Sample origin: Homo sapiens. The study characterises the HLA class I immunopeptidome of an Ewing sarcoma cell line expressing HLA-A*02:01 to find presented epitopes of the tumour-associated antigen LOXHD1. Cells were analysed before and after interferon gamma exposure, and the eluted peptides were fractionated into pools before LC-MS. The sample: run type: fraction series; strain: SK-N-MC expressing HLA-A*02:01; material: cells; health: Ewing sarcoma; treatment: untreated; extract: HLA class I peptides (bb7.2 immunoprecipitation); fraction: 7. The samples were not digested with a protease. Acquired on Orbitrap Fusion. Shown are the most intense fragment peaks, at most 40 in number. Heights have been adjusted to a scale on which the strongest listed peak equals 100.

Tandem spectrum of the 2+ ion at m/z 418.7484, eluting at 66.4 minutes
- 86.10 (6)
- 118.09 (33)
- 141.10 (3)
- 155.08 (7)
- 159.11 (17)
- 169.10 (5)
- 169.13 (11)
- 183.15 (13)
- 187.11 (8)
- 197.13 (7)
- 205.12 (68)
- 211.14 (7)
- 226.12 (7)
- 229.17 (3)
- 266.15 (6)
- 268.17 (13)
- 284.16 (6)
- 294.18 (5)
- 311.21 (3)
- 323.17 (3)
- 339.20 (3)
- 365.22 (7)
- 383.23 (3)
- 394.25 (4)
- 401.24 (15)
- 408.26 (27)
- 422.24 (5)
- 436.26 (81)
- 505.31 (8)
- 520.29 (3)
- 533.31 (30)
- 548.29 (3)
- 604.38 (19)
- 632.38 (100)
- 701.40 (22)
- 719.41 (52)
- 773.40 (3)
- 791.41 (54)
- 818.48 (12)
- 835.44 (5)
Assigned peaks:
ion	m/z
b7	632.38
b5	436.26
y2	205.12
b8	719.41
y1	118.09
b6	533.31
a5	408.26
b8-18	701.40
a7	604.38
y4	401.24
a2	183.15
b3	268.17
int. PV-28	169.13
a6	505.31
y2-18	187.11
int. PV	197.13
int. GP	155.08
int. GPA	226.12
b2	211.14
b4	365.22
int. PVS	284.16
int. PAP	266.15
imm. L/I	86.10
int. PA	169.10
y4-18	383.23
int. LGPA	339.20
int. GPAP	323.17
int. PA-28	141.10
Plausible peptides:
#1 PLGPAPVSV (very high, 99%)
Modified residues: none
Calculated mass: 835.4804 Da
Error: +2.3 ppm
Intensity explained: 83%
Backbone bonds with an ion: 7 of 8
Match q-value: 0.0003
Protein match: SCAN domain-containing protein 1 (SCAND1, P57086)
Protein's organism: Homo sapiens
Measured neutral mass: 835.482 Da
Stretches of unproven order: P1-L2